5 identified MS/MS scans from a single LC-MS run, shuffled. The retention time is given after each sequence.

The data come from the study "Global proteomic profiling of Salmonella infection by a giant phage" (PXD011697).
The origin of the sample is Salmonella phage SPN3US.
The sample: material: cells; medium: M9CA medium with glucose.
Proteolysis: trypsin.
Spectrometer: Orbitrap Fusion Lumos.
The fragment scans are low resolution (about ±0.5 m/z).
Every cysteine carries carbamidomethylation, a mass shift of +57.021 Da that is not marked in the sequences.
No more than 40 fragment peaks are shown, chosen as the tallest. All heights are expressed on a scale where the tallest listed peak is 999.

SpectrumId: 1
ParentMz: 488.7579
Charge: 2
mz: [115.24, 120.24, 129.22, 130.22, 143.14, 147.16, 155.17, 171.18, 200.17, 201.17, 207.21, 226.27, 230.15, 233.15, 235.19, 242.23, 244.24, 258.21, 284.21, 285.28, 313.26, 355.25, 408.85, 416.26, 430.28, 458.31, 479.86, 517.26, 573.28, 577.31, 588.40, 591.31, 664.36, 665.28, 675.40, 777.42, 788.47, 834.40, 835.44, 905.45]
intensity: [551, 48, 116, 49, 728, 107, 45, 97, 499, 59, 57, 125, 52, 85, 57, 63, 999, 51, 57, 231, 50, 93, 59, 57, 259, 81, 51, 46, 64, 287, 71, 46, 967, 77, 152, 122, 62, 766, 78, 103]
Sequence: AAGLSFGEPK - very high
Matched peaks: 115.24: a2; 120.24: immonium F; 129.22: y1-H2O; 143.14: b2; 147.16: y1; 200.17: b3; 226.27: y2-H2O; 244.24: y2; 285.28: a4; 313.26: b4; 355.25: y3-H2O; 408.85: y8-H2O^2+; 430.28: y4; 479.86: parent-H2O^2+; 577.31: y5; 664.36: y6; 665.28: y6 isotope; 777.42: y7; 834.40: y8; 835.44: y8 isotope; 905.45: y9
Retention time: 43.2 min

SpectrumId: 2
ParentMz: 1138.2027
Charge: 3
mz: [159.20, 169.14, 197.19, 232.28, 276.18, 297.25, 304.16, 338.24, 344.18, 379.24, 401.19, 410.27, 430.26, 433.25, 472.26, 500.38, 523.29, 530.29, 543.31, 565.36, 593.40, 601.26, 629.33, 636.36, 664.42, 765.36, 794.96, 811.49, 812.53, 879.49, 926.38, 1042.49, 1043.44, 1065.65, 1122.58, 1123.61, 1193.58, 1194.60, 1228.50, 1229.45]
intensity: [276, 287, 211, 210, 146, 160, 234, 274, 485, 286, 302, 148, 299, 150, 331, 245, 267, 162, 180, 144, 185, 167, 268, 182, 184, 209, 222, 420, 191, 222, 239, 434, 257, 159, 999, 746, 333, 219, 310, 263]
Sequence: GQEHALENYWPVM[Oxidation]GVEFSEAPVDFATLFGR - very high
Matched peaks: 159.20: immonium W; 169.14: b2-NH3; 232.28: y2; 297.25: y5^2+ or b3-H2O; 379.24: y3; 523.29: b5; 593.40: y5; 636.36: b6; 664.42: y6; 765.36: b7; 811.49: y7; 812.53: y7 isotope; 879.49: b8; 926.38: y8; 1042.49: b9; 1043.44: b9 isotope; 1122.58: y10; 1123.61: y10 isotope; 1193.58: y11; 1228.50: b10; 1229.45: b10 isotope
Retention time: 111.9 min

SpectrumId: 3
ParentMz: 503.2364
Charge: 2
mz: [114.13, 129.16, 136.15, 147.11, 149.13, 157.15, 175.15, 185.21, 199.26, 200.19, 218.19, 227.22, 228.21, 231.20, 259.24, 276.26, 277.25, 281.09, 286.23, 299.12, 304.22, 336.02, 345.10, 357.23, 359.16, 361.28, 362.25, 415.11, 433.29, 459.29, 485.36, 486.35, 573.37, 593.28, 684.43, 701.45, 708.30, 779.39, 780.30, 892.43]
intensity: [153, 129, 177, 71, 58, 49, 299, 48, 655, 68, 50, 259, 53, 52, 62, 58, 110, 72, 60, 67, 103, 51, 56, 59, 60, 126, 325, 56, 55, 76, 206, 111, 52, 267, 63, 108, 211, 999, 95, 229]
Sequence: LLADCEER - very high
Matched peaks: 157.15: y1-H2O; 175.15: y1; 199.26: a2; 227.22: b2; 286.23: y2-H2O; 304.22: y2; 433.29: y3; 573.37: b5; 593.28: y4; 684.43: b6-H2O; 708.30: y5; 779.39: y6; 780.30: y6 isotope; 892.43: y7
Retention time: 33.4 min

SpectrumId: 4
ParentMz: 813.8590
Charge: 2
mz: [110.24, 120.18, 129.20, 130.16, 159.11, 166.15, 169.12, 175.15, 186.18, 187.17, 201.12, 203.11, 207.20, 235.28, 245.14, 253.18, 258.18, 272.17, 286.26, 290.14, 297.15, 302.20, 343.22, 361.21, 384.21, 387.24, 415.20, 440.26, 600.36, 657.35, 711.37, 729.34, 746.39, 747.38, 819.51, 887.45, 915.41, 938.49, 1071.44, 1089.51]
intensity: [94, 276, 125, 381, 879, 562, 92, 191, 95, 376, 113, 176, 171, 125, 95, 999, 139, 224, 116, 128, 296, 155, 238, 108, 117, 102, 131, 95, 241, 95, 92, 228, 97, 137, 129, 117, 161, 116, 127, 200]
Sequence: MASAPAQSTDEWVSF - very high
Matched peaks: 120.18: immonium F; 159.11: immonium W; 166.15: y1; 175.15: a2; 203.11: b2; 253.18: y2; 272.17: b3-H2O; 290.14: b3; 343.22: b4-H2O; 361.21: b4; 440.26: b5-H2O; 657.35: b7; 1071.44: b11-H2O; 1089.51: b11
Retention time: 74.3 min

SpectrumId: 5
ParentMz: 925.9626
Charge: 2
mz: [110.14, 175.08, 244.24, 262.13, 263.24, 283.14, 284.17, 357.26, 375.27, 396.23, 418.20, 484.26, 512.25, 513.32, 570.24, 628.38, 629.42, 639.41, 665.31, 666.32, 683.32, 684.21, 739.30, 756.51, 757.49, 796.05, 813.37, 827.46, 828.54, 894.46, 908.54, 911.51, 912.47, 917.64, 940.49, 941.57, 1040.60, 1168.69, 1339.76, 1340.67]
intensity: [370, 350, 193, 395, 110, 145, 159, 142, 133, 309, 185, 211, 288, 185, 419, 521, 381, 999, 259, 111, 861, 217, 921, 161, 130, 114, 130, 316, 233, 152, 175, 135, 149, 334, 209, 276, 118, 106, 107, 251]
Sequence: TCIHGDQVLAQPLGADR - very high
Matched peaks: 110.14: immonium H; 175.08: y1; 244.24: b2-H2O; 262.13: b2; 357.26: b3-H2O; 375.27: b3; 418.20: y4; 484.26: a4; 512.25: b4; 628.38: y6; 739.30: y14^2+ or y7-NH3; 756.51: y7; 827.46: y8; 894.46: b8-NH3; 911.51: b8; 940.49: y9; 1339.76: y13
Retention time: 55.8 min